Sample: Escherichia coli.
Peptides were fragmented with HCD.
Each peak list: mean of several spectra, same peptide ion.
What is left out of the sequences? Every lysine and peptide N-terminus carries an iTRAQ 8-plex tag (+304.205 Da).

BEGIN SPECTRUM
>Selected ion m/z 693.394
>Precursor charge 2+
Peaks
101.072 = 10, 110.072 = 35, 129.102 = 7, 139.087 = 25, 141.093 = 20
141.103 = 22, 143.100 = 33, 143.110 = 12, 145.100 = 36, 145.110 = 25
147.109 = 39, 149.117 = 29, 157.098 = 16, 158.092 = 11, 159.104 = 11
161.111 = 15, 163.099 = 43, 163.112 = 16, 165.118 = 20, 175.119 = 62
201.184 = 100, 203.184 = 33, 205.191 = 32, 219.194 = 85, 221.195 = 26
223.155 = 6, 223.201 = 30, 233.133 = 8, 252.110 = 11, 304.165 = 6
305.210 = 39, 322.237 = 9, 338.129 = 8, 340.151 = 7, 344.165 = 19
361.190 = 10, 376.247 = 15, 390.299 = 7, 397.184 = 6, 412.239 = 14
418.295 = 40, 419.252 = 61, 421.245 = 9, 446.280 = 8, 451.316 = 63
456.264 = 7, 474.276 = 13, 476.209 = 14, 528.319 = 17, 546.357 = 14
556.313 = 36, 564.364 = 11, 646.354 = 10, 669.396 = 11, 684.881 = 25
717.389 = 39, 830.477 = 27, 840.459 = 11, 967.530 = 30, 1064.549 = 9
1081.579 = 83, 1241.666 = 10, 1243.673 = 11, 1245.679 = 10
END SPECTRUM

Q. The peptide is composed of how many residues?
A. Number of residues: 9.

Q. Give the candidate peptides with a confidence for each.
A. NHIATLQER 99%

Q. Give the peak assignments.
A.
Q immonium	101.07
H immonium	110.07
y1-NH3	158.09
y1	175.12
y2	304.17
whole tag	305.21
b5-H2O(2+)	412.24
b1	419.25
b5(2+)	421.25
a2	528.32
b2	556.31
y5	646.35
b3	669.40
parent-NH3(2+)	684.88
y6	717.39
y7	830.48
y8	967.53

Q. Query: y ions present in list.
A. y1, y2, y5, y6, y7 and y8.

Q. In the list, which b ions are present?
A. b1, b2, b3 and b5.

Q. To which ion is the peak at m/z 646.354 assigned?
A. That peak, m/z 646.354, is y5: the last 5 residues (TLQER), charge 1+.